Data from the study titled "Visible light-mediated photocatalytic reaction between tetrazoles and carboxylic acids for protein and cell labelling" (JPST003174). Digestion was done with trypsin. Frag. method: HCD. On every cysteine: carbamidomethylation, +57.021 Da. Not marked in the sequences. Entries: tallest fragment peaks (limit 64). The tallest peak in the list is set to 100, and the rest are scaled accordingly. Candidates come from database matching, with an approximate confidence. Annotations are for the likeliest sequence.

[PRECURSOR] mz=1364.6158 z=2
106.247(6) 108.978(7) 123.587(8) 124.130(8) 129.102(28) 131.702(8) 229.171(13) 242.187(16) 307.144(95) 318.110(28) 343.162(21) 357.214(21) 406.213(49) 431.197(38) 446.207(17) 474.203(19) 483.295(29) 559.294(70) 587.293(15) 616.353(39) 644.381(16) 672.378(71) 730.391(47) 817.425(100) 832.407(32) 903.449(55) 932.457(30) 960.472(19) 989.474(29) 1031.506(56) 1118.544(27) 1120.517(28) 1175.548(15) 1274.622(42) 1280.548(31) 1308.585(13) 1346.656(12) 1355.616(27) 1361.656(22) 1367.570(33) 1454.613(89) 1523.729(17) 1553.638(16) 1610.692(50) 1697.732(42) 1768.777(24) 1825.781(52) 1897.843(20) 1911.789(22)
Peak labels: 129.102 y1-H2O; 242.187 b2; 307.144 y2; 318.110 int. DAM; 357.214 b3; 406.213 y3; 431.197 int. DAMI; 446.207 int. KDAM; 559.294 b5; 616.353 y5; 644.381 a6; 672.378 b6; 730.391 y7; 817.425 y8; 832.407 b7; 903.449 b8; 932.457 y9; 960.472 b9; 989.474 y10; 1031.506 b10; 1118.544 b11; 1120.517 y11; 1175.548 b12; 1274.622 b13; 1280.548 y12; 1355.616 p-H2O++; 1361.656 b14; 1367.570 y13; 1454.613 y14; 1610.692 y16; 1697.732 y17; 1768.777 y18; 1825.781 y19; 1911.789 b19
Peptide: IKDAMICAGASGVSSCMGDSGGPLVCK [99%]
Mods: only the fixed ones
Error: +0.4 ppm
Share of listed intensity explained: 87%
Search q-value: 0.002
Precursor neutral mass: 2727.217 Da
Order taken from the database: I1-K2, A4-M5, P23-L24, C26-K27